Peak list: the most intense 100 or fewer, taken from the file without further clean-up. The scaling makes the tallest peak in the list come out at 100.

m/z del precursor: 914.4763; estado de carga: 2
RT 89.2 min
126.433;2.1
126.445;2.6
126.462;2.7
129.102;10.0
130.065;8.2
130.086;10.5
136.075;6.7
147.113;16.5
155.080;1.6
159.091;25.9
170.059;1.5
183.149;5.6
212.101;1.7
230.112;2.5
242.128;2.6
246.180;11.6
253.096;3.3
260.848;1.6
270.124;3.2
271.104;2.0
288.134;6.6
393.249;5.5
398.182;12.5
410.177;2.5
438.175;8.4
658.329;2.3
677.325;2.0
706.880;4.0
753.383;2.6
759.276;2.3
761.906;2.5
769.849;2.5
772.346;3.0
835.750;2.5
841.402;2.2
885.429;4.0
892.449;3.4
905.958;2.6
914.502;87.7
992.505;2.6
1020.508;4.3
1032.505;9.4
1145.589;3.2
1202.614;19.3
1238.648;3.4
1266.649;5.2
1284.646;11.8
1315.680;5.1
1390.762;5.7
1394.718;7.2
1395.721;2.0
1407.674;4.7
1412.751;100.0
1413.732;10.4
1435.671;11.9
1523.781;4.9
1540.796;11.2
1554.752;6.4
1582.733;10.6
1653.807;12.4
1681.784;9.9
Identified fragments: y1+ at 147.113; y2+ at 246.180; y3+ at 393.249; y5+ at 658.329; y6+ at 772.346; y7+ at 885.429; y8+ at 1032.505; y9+ at 1145.589; y10+ at 1202.614; y11+ at 1315.680; y12+ at 1412.751; y12++ at 706.880; y13+ at 1540.796; b2+ at 288.134; b11+ at 1284.646; b12+ at 1435.671; b13+ at 1582.733; y1-H2O+ at 129.102; y1-NH3+ at 130.086; y12-H2O+ at 1394.718; y13-NH3+ at 1523.781; y13-H2O++ at 761.906; b2-H2O+ at 270.124; b3-H2O+ at 398.182; b11-H2O+ at 1266.649; prec-NH3++ at 905.958; int TQ-H2O at 212.101; int TQ at 230.112; Imm-W at 159.091; y12-H2O+ iso1 at 1395.721
Top candidate: WTQPLGLFINNEFVK and a sodium ion in place of a proton (+21.982 Da), position not fixed by the fragments (90%)
Protein: aldehyde dehydrogenase (NAD(+)) (SMACR_06449, A0A8S8ZH80)
Position in protein: 63-77
Taxon: Sordaria macrospora

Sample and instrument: Organism of origin: Sordaria macrospora. Conditions of this sample: strain: R19027 (wild type); genotype: wild type; genome: PRJNA391581; material: mycelium; time: 7 days; medium: BMM liquid medium; method: trypsin digestion, pH 8. Peptides were generated by digestion with trypsin.